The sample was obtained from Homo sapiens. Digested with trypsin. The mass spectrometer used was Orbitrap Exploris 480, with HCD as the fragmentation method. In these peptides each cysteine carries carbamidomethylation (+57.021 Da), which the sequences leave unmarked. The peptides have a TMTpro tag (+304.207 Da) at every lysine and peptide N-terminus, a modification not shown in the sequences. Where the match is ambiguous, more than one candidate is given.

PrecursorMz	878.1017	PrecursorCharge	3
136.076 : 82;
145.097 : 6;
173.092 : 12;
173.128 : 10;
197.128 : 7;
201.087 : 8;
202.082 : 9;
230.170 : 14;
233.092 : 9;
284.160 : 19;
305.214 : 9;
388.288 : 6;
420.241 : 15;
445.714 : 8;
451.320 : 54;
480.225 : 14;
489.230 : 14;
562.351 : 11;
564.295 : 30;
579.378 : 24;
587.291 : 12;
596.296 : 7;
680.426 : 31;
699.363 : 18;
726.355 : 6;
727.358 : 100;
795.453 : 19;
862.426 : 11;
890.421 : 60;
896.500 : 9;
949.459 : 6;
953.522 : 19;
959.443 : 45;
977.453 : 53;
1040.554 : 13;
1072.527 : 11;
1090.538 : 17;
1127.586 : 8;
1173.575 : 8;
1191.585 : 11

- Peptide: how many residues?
  19 residues in total.

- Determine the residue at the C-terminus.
  Lysine, i.e. K.

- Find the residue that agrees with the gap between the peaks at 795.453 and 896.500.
  The spacing comes out at 101.047. That corresponds to threonine (T), residue mass 101.048.

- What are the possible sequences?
  DSGYYSLTAENSSGTDTQK
Reliability: 99%
Alternative assignments: nothing close

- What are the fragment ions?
  451.32 -> y1, 579.38 -> y2, 680.43 -> y3, 795.45 -> y4, 896.50 -> y5, 953.52 -> y6, 1040.55 -> y7, 1127.59 -> y8, 420.24 -> b1, 564.30 -> b3, 727.36 -> b4, 890.42 -> b5, 977.45 -> b6, 1090.54 -> b7, 1191.59 -> b8, 562.35 -> y2-NH3, 959.44 -> b6-H2O, 1072.53 -> b7-H2O, 1173.58 -> b8-H2O, 699.36 -> a4, 862.43 -> a5, 949.46 -> a6, 145.10 -> internal-TA-CO, 173.09 -> internal-TA, 201.09 -> internal-AE, 202.08 -> internal-NS, 136.08 -> imm. Y, 305.21 -> intact tag

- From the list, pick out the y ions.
  y1, y2, y3, y4, y5, y6, y7 and y8.

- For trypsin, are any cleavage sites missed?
  None were missed.

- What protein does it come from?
  Titin (TTN, Q8WZ42), residues 19892 to 19910.